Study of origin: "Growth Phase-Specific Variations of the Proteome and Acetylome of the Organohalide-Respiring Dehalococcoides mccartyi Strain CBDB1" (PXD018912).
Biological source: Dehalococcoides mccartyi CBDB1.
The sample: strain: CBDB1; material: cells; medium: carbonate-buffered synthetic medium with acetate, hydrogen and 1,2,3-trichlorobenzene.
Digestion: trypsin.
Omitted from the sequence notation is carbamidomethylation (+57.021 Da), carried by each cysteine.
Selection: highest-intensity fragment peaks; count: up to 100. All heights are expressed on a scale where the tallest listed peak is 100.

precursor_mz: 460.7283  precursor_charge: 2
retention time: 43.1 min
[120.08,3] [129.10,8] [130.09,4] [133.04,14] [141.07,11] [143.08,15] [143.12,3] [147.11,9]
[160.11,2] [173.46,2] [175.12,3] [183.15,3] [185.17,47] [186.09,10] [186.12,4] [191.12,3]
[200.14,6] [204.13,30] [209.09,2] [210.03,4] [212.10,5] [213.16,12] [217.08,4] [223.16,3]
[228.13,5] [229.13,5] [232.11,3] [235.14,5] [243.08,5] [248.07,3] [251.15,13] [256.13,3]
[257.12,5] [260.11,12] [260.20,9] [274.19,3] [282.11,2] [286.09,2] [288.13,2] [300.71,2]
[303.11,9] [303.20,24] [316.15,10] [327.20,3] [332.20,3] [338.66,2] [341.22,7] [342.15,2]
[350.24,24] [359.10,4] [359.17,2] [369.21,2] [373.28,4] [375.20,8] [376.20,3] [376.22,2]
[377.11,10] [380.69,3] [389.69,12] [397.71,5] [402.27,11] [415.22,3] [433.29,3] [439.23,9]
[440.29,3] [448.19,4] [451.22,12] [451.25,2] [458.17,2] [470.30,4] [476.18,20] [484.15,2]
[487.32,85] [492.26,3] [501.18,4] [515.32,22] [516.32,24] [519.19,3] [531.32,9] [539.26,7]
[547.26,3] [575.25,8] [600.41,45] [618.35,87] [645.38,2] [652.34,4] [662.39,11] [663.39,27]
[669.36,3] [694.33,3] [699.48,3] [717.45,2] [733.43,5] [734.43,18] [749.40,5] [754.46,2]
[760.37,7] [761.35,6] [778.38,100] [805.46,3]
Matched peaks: {"129.10": "y1-18", "130.09": "y1-17", "133.04": "immonium C(cam)", "143.08": "b1", "147.11": "y1", "186.12": "y2-18", "204.13": "y2", "303.11": "b2", "303.20": "y3", "316.15": "int(SEV)", "359.10": "int(CSE-18)", "377.11": "int(CSE)", "380.69": "y7-18^2", "389.69": "y7^2", "402.27": "y4", "415.22": "int(SEVV)", "476.18": "int(CSEV)", "501.18": "b4-18", "519.19": "b4", "531.32": "y5", "618.35": "y6", "760.37": "y7-18", "761.35": "y7-17", "778.38": "y7"}
Peptide: [Carbamyl]-VCSEVVGK
Estimated confidence: medium, 80%
Also possible: none of these [very low, 20%]